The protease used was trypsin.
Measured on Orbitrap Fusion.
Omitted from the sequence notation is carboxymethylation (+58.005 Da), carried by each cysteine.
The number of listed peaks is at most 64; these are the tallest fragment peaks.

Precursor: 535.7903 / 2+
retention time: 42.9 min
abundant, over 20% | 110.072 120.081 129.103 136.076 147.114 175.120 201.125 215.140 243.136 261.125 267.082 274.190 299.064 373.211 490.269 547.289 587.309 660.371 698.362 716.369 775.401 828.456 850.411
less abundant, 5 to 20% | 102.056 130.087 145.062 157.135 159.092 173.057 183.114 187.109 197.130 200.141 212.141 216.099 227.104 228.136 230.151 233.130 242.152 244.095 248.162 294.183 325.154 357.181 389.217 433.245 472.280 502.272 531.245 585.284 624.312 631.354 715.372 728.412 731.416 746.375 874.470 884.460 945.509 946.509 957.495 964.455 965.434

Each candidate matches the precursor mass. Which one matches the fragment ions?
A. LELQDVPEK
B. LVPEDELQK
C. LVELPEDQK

A, sequence LELQDVPEK. Compare the matched b and y ions: 8 for A, 2 for B and 2 for C.

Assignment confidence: 99%
Assignments:
102.056,imm. E
129.103,y1-H2O+
130.087,y1-NH3+
147.114,y1+
215.140,a2+
243.136,b2+
357.181,int LQD
373.211,y3+
472.280,y4+
587.309,y5+
715.372,y6+
828.456,y7+
957.495,y8+
Probably mixed in: TKPYIQVDIGGGQTK (3+, m/z 535.63): b2+ 230.151, y2+ 248.162, y4+ 433.245, b4+ 490.269, y6+ 547.289, y7+ 660.371, b6+ 731.416, y8+ 775.401, y9+ 874.470, b8+ 945.509